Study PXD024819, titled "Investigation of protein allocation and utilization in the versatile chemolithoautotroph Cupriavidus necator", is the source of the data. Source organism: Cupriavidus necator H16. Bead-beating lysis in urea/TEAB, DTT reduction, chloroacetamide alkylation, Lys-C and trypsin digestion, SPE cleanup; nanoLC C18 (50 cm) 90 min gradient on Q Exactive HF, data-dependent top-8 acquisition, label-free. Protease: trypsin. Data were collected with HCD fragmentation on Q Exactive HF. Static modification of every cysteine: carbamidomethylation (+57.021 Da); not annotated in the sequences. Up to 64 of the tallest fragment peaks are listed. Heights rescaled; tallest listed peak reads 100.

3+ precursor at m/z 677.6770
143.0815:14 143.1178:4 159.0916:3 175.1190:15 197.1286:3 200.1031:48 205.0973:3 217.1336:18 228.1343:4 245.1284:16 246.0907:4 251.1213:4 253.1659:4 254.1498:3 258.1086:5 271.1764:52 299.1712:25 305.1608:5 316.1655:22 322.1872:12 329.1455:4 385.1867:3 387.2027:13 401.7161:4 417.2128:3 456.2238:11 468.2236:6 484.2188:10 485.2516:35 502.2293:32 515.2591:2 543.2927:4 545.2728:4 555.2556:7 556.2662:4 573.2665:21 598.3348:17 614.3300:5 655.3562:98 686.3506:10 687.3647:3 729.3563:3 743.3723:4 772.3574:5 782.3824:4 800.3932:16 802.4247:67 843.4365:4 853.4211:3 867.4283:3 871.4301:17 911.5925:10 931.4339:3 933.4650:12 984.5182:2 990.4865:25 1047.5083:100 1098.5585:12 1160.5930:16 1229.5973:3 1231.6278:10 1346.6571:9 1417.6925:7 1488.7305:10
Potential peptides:
  AAGVPFAADAIGGMFGIYFR: 99%
Monoisotopic mass: 2030.0084 Da; Precursor error: +0.4 ppm; Bond coverage: 17 of 19; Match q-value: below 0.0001; Source protein: Glutamate-1-semialdehyde 2,1-aminomutase (hemL, Q0KDN9); Species: Cupriavidus necator; Observed mass: 2030.009 Da
Peak annotations:
- y9, 1047.5083
- y5, 655.3562
- y6, 802.4247
- a4, 271.1764
- b3, 200.1031
- y3, 485.2516
- int PFAAD, 502.2293
- y8, 990.4865
- b4, 299.1712
- int PFA, 316.1655
- int PFAADA, 573.2665
- int PF-CO, 217.1336
- y4, 598.3348
- b10, 871.4301
- int PF, 245.1284
- b9, 800.3932
- y10, 1160.5930
- y1, 175.1190
- b2, 143.0815
- int PFAA, 387.2027
- y7, 933.4650
- b13, 1098.5585
- y2, 322.1872
- y11, 1231.6278
- y14, 1488.7305
- y12, 1346.6571
- y13, 1417.6925
- y3-NH3, 468.2236
- y2-NH3, 305.1608
- int AAD, 258.1086
- b7, 614.3300
- int AGV, 228.1343
- int GGM, 246.0907
- b6, 543.2927
- y6(2+), 401.7161
- int AADA, 329.1455
- a10, 843.4365
- b9-H2O, 782.3824
- int FG, 205.0973
- int VP, 197.1286
- int GVP, 254.1498
- b14, 1229.5973
- b10-H2O, 853.4211
- b11, 984.5182